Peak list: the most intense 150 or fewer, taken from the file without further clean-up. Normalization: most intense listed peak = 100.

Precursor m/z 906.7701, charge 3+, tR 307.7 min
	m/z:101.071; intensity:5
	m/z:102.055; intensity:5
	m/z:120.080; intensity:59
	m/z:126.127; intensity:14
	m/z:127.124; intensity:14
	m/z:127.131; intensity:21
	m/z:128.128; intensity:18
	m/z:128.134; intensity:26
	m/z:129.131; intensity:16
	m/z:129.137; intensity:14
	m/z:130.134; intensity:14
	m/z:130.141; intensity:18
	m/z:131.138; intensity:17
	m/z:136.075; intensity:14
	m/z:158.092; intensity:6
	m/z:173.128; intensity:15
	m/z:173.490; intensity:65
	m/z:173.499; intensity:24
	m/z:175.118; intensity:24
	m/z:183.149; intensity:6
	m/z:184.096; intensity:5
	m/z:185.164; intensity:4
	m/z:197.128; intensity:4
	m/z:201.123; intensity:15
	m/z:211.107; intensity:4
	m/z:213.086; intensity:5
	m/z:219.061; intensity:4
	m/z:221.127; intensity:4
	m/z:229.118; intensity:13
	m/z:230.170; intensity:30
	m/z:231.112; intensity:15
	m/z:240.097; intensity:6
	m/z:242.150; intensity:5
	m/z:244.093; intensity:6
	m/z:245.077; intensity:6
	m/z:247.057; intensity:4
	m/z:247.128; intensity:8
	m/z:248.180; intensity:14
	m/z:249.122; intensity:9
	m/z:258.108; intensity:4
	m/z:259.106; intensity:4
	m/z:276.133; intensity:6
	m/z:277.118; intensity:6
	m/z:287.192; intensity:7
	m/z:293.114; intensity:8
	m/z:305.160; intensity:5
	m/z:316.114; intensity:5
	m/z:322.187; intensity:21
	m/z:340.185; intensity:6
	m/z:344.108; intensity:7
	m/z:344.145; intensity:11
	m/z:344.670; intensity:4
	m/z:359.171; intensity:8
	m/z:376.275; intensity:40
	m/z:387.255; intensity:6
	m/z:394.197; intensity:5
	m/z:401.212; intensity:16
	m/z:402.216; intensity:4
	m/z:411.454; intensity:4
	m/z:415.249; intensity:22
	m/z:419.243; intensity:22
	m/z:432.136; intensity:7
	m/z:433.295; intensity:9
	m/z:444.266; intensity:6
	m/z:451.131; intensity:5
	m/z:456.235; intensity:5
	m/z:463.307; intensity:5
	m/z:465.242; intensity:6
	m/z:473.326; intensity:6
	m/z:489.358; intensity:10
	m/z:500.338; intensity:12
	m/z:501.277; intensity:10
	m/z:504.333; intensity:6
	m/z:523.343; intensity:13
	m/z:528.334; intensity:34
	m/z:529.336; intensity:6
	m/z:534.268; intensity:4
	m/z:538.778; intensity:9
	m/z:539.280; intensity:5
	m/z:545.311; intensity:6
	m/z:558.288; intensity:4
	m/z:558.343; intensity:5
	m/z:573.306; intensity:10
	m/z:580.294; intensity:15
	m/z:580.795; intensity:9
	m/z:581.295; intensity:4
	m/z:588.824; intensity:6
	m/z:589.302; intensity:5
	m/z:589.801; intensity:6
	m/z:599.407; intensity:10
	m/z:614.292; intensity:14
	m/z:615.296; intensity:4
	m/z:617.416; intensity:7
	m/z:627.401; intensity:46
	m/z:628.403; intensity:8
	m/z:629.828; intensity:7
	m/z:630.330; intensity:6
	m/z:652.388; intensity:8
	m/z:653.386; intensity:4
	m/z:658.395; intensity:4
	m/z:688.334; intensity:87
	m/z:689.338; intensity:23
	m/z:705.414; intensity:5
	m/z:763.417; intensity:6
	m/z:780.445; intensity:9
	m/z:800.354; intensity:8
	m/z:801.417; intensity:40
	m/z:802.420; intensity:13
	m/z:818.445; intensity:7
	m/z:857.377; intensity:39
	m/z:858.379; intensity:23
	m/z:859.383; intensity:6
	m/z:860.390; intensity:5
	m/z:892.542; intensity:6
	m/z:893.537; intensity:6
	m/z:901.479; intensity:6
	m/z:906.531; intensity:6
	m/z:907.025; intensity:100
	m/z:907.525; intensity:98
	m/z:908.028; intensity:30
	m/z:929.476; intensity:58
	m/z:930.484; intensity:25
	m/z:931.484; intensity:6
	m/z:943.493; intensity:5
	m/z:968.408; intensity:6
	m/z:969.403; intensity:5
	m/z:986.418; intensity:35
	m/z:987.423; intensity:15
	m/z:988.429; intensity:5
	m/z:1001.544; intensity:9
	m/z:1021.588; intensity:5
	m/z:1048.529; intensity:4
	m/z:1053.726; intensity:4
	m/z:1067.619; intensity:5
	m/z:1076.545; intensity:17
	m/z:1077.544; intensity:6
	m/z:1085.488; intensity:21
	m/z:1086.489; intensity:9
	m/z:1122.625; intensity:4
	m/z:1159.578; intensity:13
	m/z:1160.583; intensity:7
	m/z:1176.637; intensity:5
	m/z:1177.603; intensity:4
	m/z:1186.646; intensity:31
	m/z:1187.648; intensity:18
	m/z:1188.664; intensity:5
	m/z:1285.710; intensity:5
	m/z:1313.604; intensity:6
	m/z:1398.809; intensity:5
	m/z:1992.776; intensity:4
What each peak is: y_1 +R 175.118, y_2 +F 322.187, y_4 +YE 614.292, y_6 +GE 800.354, y_7 +G 857.377, y_8 +E 986.418, y_9 +V 1085.488, y_11 +DL 1313.604, b_2 +[TMT6plex]-DV 444.266, b_3 +E 573.306, b_4 +D 688.334, b_5 +L 801.417, b_6 +Q 929.476, b_7 +F 1076.545, y_1-NH3 158.092, y_2-NH3 305.160, y_8-H2O 968.408, b_8-H2O 1159.578, a_3 545.311, a_6 901.479, int EGG 244.093, int VED 344.145, Imm-Q 101.071, Imm-E 102.055, Imm-F 120.080, Imm-Y 136.075, intact tag 230.170, tag reporter 126.127, tag reporter 127.124, tag reporter 127.131, tag reporter 128.128, tag reporter 128.134, tag reporter 129.131, tag reporter 129.137, tag reporter 130.134, tag reporter 130.141, tag reporter 131.138, y_4 isotope 615.296, b_4 isotope 689.338, b_5 isotope 802.420, y_7 isotope 858.379, y_7 2nd isotope 859.383, y_7 3rd isotope 860.390, b_6 isotope 930.484, b_6 2nd isotope 931.484, y_8 isotope 987.423, y_8 2nd isotope 988.429, b_7 isotope 1077.544, y_9 isotope 1086.489, b_8-H2O isotope 1160.583
What it could be: {"[TMT6plex]-DVEDLQFTVEDLVEGGEYEFR": 0.99}
PTMs: a TMT 6/10/11-plex tag on the N-terminus; Bond coverage: 14 of 20; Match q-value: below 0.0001
Likely interfering peptide: [TMT6plex]-GQLVPLETVLDMLR, 2+, precursor 907.03. Ions: b_2 415.249, y_3 419.243, b_3 528.334, y_4 534.268, b_4 627.401, y_10 1186.646, y_11 1285.710

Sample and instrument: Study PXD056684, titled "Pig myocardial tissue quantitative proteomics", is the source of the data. The sample is from Sus scrofa domesticus. Experimental condition: strain: Large White; material: myocardial tissue. enzyme=trypsin. Mass spectrometer: Orbitrap Fusion. Fragmentation method: HCD.